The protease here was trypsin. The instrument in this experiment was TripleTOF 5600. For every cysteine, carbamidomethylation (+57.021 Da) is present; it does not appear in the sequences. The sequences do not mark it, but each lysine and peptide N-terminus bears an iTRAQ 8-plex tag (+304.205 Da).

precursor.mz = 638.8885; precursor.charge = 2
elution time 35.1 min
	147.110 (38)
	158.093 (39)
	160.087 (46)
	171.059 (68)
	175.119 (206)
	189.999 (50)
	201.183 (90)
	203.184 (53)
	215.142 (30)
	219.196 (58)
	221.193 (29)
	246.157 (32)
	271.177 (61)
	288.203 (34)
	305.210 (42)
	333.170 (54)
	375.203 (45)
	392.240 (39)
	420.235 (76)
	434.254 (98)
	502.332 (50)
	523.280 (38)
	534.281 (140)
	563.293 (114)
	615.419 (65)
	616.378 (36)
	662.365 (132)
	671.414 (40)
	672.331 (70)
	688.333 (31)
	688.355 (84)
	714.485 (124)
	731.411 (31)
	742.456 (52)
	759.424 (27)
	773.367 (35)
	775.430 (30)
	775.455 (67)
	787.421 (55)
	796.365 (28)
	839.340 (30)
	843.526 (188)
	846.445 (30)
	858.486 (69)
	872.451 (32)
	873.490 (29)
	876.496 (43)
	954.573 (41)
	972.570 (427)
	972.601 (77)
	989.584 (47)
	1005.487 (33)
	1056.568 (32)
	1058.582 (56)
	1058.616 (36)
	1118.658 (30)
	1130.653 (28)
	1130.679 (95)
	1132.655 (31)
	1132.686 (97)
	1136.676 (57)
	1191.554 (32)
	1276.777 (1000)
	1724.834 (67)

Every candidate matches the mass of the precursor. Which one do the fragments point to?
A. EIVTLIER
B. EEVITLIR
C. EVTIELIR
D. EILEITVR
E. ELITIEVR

Option B: EEVITLIR. Matched ions (b and y): 3 for A, 12 for B, 6 for C, 3 for D and 3 for E.

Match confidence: firm, 99%
Peak assignments: precursor at 1276.777; y1 at 175.119; y7 at 843.526; b3 at 662.365; y6 at 714.485; b2 at 563.293; b1 at 434.254; b5-H2O at 858.486; b4 at 775.455; y5 at 615.419; y2-NH3 at 271.177; y4 at 502.332; b6 at 989.584; b5 at 876.496; whole tag at 305.210; y1-NH3 at 158.093; y2 at 288.203